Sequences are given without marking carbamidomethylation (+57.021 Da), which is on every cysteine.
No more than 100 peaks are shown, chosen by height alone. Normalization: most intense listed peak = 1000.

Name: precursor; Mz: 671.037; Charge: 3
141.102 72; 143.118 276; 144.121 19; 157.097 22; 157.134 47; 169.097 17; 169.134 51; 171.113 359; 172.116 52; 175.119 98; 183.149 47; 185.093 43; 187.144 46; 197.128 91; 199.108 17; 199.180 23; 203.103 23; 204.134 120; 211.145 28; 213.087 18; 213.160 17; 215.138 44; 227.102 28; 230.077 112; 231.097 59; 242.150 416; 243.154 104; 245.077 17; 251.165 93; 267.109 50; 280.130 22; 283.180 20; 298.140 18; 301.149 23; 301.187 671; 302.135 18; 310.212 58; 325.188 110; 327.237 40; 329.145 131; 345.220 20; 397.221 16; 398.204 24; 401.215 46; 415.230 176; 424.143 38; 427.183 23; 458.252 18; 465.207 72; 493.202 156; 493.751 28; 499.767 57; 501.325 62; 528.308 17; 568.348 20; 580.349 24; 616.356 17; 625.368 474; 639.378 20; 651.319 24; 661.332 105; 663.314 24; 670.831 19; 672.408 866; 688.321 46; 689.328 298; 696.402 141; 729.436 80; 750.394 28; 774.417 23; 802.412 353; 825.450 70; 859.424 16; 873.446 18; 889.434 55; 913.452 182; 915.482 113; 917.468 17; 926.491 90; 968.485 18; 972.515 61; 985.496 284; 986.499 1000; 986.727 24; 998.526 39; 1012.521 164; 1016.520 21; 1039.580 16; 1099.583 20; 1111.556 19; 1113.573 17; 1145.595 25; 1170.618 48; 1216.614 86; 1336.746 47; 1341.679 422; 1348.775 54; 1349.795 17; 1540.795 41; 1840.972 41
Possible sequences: unidentified
Observed mass: 2010.089 Da

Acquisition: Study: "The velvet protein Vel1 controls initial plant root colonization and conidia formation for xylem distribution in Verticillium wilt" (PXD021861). Derived from Verticillium dahliae JR2. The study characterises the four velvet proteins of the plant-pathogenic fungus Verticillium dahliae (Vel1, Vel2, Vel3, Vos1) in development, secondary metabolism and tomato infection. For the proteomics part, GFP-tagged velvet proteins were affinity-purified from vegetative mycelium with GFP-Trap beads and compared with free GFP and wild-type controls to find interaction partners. Sample details: strain: JR2; material: mycelium; medium: potato dextrose medium; time: 72 h growth; extract: GFP-Trap affinity pull-down. Protein digestion was performed with trypsin. Note that the instrument was Q Exactive HF. Processing: isotope clusters collapsed and converted to charge 1; other peaks left as measured.